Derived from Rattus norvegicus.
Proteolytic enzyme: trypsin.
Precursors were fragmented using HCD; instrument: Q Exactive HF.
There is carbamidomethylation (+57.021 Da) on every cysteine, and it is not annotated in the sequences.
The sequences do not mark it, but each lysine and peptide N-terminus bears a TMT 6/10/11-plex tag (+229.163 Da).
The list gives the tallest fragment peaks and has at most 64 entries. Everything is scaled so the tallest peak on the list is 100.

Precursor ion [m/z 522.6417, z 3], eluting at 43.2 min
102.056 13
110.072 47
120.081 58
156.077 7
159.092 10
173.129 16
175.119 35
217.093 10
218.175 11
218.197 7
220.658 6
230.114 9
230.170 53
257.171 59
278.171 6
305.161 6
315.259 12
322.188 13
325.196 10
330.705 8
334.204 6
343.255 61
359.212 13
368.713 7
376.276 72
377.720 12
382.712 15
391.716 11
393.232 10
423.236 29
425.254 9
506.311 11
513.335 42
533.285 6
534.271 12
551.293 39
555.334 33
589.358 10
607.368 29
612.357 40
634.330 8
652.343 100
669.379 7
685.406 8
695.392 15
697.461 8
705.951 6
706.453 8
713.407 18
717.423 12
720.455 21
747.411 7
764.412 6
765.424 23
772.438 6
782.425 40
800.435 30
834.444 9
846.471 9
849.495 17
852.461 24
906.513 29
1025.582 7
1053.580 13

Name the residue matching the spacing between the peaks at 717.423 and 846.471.
Measured gap 129.048 versus residue mass 129.043: a match to glutamate (E).

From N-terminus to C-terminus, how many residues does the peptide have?
The peptide is 9 residues long.

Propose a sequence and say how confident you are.
YLTLEGFHK (confidence 99%)

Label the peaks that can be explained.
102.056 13 imm E
110.072 47 imm H
120.081 58 imm F
156.077 7 n/a
159.092 10 n/a
173.129 16 n/a
175.119 35 n/a
217.093 10 n/a
218.175 11 n/a
218.197 7 n/a
220.658 6 n/a
230.114 9 n/a
230.170 53 tag ion
257.171 59 y2++
278.171 6 n/a
305.161 6 n/a
315.259 12 n/a
322.188 13 y3-NH3++
325.196 10 n/a
330.705 8 y3++
334.204 6 n/a
343.255 61 n/a
359.212 13 y4++
368.713 7 n/a
376.276 72 y1
377.720 12 n/a
382.712 15 n/a
391.716 11 n/a
393.232 10 b1
423.236 29 n/a
425.254 9 n/a
506.311 11 b2
513.335 42 y2
533.285 6 n/a
534.271 12 n/a
551.293 39 n/a
555.334 33 n/a
589.358 10 b3-H2O
607.368 29 b3
612.357 40 n/a
634.330 8 n/a
652.343 100 n/a
669.379 7 n/a
685.406 8 n/a
695.392 15 n/a
697.461 8 n/a
705.951 6 n/a
706.453 8 n/a
713.407 18 n/a
717.423 12 y4
720.455 21 b4
747.411 7 n/a
764.412 6 n/a
765.424 23 n/a
772.438 6 n/a
782.425 40 n/a
800.435 30 n/a
834.444 9 n/a
846.471 9 y5
849.495 17 b5
852.461 24 n/a
906.513 29 b6
1025.582 7 a7
1053.580 13 b7
Probably co-isolated: LPDGTSLTQTFR (3+, m/z 522.29): 175.119 (y1), 423.236 (y3), 551.293 (y4), 555.334 (b3), 612.357 (b4), 652.343 (y5), 713.407 (b5), 765.424 (y6), 800.435 (b6), 852.461 (y7)